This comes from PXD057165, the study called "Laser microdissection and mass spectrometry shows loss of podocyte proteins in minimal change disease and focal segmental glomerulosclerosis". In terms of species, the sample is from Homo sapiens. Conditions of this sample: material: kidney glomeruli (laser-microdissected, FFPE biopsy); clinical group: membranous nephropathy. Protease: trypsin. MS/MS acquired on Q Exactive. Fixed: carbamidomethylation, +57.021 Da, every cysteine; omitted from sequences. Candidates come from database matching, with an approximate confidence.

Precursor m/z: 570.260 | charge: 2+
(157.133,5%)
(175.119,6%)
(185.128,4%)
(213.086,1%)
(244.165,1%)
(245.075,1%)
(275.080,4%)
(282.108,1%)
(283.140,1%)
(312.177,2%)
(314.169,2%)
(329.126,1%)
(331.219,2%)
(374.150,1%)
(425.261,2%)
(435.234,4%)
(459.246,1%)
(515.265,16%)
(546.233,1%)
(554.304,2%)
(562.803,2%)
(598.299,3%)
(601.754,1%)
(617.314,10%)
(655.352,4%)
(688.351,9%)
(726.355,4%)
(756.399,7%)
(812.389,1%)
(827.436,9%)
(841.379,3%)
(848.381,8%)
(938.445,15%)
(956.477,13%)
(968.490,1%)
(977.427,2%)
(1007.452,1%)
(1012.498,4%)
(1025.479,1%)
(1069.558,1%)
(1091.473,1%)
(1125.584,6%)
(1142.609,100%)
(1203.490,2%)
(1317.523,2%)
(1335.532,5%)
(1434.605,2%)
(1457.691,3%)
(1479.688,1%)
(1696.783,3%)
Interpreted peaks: 175.119 (y1+), 435.234 (y3+), 598.299 (y4+), 726.355 (y5+), 841.379 (y6+), 938.445 (y7+), 1007.452 (y8-H2O+), 1025.479 (y8+)
Candidate: GGSPDQYPYR
ID confidence: 0.90
Modified residues: none; Elemental formula: C50H70N14O17; Calculated monoisotopic mass: 1138.5043 Da; Share of listed intensity explained: 13%; Backbone bonds with an ion: 7 of 9; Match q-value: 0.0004; Protein: Partitioning defective 3 homolog B (PARD3B, Q8TEW8); Location: 1182-1191